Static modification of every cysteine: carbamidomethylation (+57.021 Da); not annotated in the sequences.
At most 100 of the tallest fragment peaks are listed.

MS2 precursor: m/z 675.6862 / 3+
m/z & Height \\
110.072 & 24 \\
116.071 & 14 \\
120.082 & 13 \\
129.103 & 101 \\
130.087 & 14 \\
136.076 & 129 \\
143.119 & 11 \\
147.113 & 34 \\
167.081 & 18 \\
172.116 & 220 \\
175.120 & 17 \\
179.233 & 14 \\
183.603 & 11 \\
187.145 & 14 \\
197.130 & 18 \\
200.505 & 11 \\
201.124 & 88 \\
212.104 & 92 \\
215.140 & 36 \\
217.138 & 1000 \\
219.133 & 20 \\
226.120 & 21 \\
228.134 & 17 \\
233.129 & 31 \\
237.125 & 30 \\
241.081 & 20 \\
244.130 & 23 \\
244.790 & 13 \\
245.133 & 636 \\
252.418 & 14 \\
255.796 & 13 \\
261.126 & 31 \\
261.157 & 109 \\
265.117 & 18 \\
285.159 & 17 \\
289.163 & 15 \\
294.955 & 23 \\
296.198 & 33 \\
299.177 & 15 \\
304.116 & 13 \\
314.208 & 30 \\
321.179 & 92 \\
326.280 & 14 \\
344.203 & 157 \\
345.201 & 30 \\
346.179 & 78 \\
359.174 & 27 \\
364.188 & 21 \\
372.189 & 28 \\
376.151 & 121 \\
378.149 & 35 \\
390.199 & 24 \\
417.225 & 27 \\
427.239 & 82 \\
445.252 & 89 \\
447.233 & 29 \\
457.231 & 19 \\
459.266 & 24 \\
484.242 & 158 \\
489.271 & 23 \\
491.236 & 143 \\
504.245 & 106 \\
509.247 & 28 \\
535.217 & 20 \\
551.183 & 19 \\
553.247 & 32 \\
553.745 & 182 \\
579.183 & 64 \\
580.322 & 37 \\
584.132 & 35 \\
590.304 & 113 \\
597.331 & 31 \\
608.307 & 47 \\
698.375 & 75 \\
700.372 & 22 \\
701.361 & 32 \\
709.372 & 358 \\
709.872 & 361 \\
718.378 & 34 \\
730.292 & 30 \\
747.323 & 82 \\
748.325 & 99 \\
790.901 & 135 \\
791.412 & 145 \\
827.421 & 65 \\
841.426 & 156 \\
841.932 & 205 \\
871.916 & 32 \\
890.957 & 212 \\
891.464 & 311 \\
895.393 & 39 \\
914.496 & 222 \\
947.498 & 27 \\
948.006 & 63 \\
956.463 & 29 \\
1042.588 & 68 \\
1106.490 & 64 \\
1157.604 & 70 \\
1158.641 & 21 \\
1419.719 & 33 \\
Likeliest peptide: MLVTYPYDKPVQTVENK
Probability correct: 0.99
Alternative assignments: none found
Molecular formula: C92H145N21O28S; Mass error: +3.9 ppm; Bonds covered: 14 of 16; Source protein: Carboxypeptidase D (CPD, O75976); Species: Homo sapiens; Neutral mass: 2024.037 Da; Order not shown by the fragments: P6-Y7, P10-V11
Fragment assignments:
| m/z | ion |
|---|---|
| 129.103 | y1-H2O |
| 130.087 | y1-NH3 |
| 136.076 | imm Y |
| 147.113 | y1 |
| 197.130 | internal PV |
| 201.124 | internal VT |
| 217.138 | a2 |
| 228.134 | internal VQ |
| 233.129 | internal YP-CO |
| 237.125 | internal TY-CO |
| 244.130 | y2-NH3 |
| 245.133 | b2 |
| 261.126 | internal YP |
| 261.157 | y2 |
| 265.117 | internal TY |
| 296.198 | internal LVT-H2O |
| 314.208 | internal LVT |
| 344.203 | b3 |
| 346.179 | internal VTY-H2O |
| 364.188 | internal VTY |
| 372.189 | y3-H2O |
| 376.151 | internal PYD |
| 390.199 | y3 |
| 427.239 | b4-H2O |
| 445.252 | b4 |
| 489.271 | y4 |
| 504.245 | internal PYDK |
| 590.304 | y5 |
| 608.307 | b5 |
| 700.372 | y6-H2O |
| 709.372 | y12^2+ |
| 709.872 | y12^2+ isotope |
| 718.378 | y6 |
| 790.901 | y13^2+ |
| 841.426 | y14^2+ |
| 841.932 | y14^2+ isotope |
| 890.957 | y15^2+ |
| 891.464 | y15^2+ isotope |
| 914.496 | y8 |
| 947.498 | y16^2+ |
| 1042.588 | y9 |
| 1157.604 | y10 |

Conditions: The sample is from Homo sapiens. Tandem mass spectra were obtained by HCD.